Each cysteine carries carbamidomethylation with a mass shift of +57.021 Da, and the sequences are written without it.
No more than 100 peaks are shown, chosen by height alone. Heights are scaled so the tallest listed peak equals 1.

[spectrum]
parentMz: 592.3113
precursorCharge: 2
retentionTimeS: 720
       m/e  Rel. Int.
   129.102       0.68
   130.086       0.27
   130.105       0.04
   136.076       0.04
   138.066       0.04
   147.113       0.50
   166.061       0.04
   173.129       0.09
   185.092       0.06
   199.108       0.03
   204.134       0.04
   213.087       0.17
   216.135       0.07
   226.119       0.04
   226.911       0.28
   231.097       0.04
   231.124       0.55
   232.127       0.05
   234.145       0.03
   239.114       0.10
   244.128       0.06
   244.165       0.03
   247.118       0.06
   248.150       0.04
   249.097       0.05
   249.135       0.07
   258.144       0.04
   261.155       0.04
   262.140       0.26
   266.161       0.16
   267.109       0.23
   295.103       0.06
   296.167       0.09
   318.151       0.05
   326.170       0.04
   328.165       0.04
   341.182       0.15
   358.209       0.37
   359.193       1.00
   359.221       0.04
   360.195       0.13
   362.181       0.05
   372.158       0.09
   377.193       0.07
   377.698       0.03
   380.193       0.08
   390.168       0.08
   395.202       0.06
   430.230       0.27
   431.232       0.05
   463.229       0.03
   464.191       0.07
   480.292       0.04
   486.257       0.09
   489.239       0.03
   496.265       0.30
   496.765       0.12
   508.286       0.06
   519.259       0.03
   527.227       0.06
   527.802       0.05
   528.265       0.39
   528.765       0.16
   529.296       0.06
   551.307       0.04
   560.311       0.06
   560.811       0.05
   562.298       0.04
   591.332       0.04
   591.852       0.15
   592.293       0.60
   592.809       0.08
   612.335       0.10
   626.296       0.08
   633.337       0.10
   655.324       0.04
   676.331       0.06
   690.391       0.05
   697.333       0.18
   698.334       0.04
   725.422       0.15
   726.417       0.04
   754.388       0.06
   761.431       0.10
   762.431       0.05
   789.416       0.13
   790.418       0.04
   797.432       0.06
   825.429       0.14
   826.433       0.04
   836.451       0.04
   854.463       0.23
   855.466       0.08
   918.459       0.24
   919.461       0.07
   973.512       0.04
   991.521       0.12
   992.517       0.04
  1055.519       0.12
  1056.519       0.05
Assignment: KHEIM(ox)VAPDK
Confidence: near certain, 99%
Lower-ranked matches: none in contention
Modified residues: oxidation on M5
Calculated mass: 1182.6067 Da
Error: +1.1 ppm
Explained intensity: 68%
Precursor neutral mass: 1182.608 Da
Assignments: 359.193 = y3+ | 129.102 = y1-H2O+ | 147.113 = y1+ | 528.265 = y9++ | 496.265 = y9-CH4SO++ | 430.230 = y4+ | 130.086 = y1-NH3+ | 262.140 = y2+ | 918.459 = y8+ | 854.463 = y8-CH4SO+ | 267.109 = int. HE | 213.087 = int. PD | 528.765 = y9++ M+1 | 266.161 = b2+ | 725.422 = y7-CH4SO+ | 341.182 = y3-H2O+ | 825.429 = b7+ | 789.416 = y7+ | 360.195 = int. IM(ox)V | 991.521 = y9-CH4SO+ | 496.765 = y9-CH4SO++ M+1 | 1055.519 = y9+ | 761.431 = b7-CH4SO+ | 612.335 = y6-CH4SO+ | 239.114 = int. HE-CO | 372.158 = int. EIM(ox)-H2O | 855.466 = y8-CH4SO+ M+1 | 380.193 = int. HEI | 390.168 = int. EIM(ox) | 377.193 = b3-H2O+ | 919.461 = y8+ M+1 | 249.135 = b2-NH3+ | 560.311 = p-CH4SO++ | 395.202 = b3+ | 527.227 = int. HEIM(ox) | 676.331 = y6+ | 508.286 = b4+ | 529.296 = y5+ | 244.128 = y2-H2O+ | 797.432 = a7+ | 754.388 = b6+ | 185.092 = int. PD-CO | 431.232 = int. IM(ox)VA | 690.391 = b6-CH4SO+ | 249.097 = int. HE-H2O | 1056.519 = y9+ M+1 | 318.151 = int. M(ox)VA | 762.431 = b7-CH4SO+ M+1 | 362.181 = int. HEI-H2O | 560.811 = p-CH4SO++ M+1 | 480.292 = a4+ | 992.517 = y9-CH4SO+ M+1 | 790.418 = y7+ M+1 | 655.324 = b5+ | 328.165 = b5++ | 973.512 = b9-CH4SO+ | 130.105 = y1-H2O+ M+1 | 248.150 = b2-H2O+ | 826.433 = b7+ M+1 | 489.239 = int. EIM(ox)V | 519.259 = b9++

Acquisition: Protein digestion was performed with trypsin. MS/MS on Orbitrap Exploris 480, fragmentation by HCD.